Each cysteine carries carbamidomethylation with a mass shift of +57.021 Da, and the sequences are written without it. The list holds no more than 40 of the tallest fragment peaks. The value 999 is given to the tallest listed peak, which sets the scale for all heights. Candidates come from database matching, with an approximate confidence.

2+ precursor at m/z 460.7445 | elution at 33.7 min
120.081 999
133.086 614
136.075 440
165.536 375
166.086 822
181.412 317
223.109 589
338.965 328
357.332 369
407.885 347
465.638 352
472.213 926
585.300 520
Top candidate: ERADIIGF
Match confidence: 0.99
Molecular formula: C41H65N11O13
Theoretical neutral mass: 919.4763 Da
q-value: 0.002
Precursor neutral mass: 919.474 Da
Ions assigned: imm(F) (120.081) | y1 (166.086) | y2 (223.109) | b4 (472.213) | b5 (585.300)

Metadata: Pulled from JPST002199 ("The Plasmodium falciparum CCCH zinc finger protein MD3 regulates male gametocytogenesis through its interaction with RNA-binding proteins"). Sample details: organism: Plasmodium falciparum. The proteins had been digested by trypsin. Fragmentation | HCD.